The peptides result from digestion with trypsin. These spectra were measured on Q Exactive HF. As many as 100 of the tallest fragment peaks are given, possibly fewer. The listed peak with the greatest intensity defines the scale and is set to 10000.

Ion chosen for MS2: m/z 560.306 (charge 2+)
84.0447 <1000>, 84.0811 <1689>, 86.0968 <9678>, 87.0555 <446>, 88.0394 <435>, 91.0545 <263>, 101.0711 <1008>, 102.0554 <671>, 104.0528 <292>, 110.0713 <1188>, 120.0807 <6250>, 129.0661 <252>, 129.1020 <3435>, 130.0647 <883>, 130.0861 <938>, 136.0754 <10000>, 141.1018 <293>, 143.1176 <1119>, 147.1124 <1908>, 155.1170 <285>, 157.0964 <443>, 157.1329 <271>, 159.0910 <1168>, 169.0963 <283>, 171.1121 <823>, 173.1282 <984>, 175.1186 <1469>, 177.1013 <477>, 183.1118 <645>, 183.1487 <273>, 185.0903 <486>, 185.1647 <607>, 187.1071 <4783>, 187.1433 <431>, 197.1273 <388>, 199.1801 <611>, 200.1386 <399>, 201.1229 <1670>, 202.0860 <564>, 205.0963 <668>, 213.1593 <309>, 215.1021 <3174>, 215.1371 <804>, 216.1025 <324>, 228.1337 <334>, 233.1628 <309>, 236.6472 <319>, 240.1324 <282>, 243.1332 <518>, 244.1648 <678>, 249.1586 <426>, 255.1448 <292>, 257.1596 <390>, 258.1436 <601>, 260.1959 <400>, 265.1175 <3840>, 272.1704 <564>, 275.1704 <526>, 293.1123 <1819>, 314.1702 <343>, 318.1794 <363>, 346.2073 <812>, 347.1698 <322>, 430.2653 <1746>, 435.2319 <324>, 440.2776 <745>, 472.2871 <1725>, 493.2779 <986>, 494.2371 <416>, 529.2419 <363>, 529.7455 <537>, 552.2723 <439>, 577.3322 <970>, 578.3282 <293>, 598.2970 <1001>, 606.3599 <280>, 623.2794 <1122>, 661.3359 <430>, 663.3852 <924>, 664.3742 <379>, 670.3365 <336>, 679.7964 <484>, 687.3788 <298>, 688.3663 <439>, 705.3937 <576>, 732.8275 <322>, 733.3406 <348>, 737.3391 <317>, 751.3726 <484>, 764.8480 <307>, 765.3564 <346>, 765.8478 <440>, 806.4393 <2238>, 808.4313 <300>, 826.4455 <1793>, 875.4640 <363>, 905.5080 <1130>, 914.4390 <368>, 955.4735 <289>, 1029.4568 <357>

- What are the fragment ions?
  147.11,y1
430.27,y4
577.33,y5
705.39,y6
806.44,y7
905.51,y8
215.10,b2
314.17,b3
129.10,y1-18
130.09,y1-17
687.38,y6-18
688.37,y6-17
88.04,a1
187.11,a2
84.04,imm. Q-17
84.08,imm. K-17
101.07,imm. Q
120.08,imm. F

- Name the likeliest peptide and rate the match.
  DVVTQFPSVK
Probability: 99%
Next best: -